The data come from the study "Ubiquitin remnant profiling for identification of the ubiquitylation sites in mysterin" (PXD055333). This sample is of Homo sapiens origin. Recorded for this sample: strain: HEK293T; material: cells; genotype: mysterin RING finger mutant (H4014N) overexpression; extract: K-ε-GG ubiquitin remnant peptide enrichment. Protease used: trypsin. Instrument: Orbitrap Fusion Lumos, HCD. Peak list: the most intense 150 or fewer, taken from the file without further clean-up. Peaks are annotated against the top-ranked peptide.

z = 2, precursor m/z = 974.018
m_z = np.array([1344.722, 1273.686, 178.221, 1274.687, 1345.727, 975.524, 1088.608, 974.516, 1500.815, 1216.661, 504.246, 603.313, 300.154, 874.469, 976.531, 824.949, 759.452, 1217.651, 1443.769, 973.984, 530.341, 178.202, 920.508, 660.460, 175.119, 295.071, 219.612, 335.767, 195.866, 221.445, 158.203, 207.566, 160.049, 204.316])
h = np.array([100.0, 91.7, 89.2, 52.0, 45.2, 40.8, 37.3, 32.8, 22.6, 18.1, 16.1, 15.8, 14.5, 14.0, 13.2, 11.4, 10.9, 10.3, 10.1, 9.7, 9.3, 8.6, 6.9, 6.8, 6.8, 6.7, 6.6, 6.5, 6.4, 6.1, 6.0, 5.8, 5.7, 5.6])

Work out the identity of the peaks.
- 175.119: y1
- 300.154: b3
- 504.246: b5
- 530.341: y3
- 603.313: b6
- 759.452: y5
- 874.469: y6
- 1088.608: y8
- 1216.661: y9
- 1273.686: y10
- 1274.687: y10 isotope
- 1344.722: y11
- 1345.727: y11 isotope
- 1500.815: y13

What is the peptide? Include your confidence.
LADFGVAGQLTDTQIK(gg)R
Certainty: 99%

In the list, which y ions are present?
y1, y3, y5, y6, y8, y9, y10, y11 and y13.

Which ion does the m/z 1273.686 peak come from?
The annotation at m/z 1273.686 is y10, which stands for the last 10 residues (GQLTDTQIKR), charge 1+.